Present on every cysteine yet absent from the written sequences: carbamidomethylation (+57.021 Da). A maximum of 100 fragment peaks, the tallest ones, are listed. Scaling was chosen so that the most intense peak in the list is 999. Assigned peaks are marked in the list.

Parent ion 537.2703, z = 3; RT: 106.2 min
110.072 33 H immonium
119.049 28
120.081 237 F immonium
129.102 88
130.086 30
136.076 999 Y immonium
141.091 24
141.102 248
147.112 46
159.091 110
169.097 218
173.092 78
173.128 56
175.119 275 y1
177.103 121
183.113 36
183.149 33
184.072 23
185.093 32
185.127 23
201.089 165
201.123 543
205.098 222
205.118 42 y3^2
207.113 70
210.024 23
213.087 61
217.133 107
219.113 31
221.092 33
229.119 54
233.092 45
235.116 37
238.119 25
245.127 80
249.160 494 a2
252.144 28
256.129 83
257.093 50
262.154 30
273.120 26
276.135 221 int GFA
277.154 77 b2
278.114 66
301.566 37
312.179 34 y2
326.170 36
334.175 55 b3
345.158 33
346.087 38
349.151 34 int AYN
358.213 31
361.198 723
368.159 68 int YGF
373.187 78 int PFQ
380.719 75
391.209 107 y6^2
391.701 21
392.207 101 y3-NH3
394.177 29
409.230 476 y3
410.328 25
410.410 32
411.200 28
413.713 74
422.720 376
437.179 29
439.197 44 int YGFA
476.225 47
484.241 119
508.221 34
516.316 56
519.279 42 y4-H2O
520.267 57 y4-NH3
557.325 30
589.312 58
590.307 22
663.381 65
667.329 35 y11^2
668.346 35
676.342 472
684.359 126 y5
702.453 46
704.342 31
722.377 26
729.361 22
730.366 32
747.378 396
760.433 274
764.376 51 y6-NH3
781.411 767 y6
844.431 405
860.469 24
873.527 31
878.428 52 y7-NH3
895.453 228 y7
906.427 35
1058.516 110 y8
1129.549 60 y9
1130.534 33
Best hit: LYGFAYNPFQPHR (confidence 99%)
PTMs: none
Formula: C78H104N20O18
Precursor mass error: +3.3 ppm
Explained intensity: 42%
Bonds covered: 10 of 12
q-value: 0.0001
Precursor neutral mass: 1608.789 Da

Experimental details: Taxonomy: Dreissena rostriformis bugensis. Sample details: material: digestive gland. The proteins were cleaved with trypsin. What were the spectra measured on? Q Exactive HF-X.